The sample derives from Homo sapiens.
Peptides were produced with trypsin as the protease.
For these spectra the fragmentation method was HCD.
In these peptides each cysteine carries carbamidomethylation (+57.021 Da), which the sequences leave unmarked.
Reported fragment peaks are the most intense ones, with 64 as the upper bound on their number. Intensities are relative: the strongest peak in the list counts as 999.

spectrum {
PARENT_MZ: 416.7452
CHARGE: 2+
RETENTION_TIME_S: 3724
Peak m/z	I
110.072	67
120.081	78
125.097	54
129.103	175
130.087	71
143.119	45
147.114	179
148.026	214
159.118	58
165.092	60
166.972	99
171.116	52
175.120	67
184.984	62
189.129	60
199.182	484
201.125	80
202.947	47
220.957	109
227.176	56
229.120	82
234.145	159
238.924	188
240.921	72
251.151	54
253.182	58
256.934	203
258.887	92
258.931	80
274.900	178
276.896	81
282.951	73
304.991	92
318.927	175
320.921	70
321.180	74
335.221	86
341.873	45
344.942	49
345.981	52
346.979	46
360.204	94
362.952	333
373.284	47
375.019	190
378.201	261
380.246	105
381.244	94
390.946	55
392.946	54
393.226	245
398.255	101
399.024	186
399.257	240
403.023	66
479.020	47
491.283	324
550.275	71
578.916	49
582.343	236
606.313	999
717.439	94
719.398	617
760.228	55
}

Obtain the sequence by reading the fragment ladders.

From precursor m/z 416.7452 and charge 2+, the neutral mass comes to 831.476 Da.

y series read C-terminus first; origin at water plus a proton (19.018):
y1 147.114: +128.096 = K
y2 234.145: +87.031 = S
y3 321.180: +87.035 = S
y4 378.201: +57.021 = G
y5 491.283: +113.082 = L/I
y6 606.313: +115.030 = D
y7 719.398: +113.085 = L/I
Last y ion to MH+: 113.09 = L/I

For the matched peptide, ILDLGSSK, the calculated mass is 831.470 Da. Telling L from I takes more than these masses.

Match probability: 0.99
Identified fragments: 129.103 [y1-H2O]; 130.087 [y1-NH3]; 147.114 [y1]; 199.182 [a2]; 227.176 [b2]; 234.145 [y2]; 321.180 [y3]; 360.204 [y7^2]; 378.201 [y4]; 491.283 [y5]; 606.313 [y6]; 719.398 [y7]